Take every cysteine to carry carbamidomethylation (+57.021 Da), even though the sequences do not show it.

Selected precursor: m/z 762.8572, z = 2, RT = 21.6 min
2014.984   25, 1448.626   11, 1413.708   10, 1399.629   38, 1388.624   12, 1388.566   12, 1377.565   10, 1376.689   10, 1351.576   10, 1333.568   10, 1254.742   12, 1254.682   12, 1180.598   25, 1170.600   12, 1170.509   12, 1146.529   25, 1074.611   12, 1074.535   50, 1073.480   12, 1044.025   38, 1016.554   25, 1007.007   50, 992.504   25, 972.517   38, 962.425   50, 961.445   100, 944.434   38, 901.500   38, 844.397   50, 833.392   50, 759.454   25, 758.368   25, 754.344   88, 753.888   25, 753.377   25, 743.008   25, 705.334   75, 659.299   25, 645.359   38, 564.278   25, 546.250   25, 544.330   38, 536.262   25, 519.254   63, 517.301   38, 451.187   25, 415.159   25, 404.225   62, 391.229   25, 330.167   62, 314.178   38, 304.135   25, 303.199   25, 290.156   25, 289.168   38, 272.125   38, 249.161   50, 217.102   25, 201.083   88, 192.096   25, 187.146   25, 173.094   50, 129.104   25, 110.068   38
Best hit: FSSEIQQWTENR
Confidence: 90%
Other possibilities: none
Precursor error: -0.4 ppm
Cleavages seen: 5 of 11
Order taken from the database: F1-E4, T9-R12
Assignments:
b3-H2O 304.135
SEI internal 330.167
b4 451.187
y4 519.254
b5-H2O 546.250
y5 705.334
precursor-NH3 2+ 754.344
y6 833.392
y7-NH3 944.434
y7 961.445
y8 1074.535
b11-NH3 1333.568

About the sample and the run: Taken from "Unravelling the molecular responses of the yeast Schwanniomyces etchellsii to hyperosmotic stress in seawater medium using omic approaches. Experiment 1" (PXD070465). Conditions of this sample: organism: Schwanniomyces etchellsii; strain: CECT 11406; material: yeast cells. Digestion: trypsin. Note that the instrument was TripleTOF 6600+.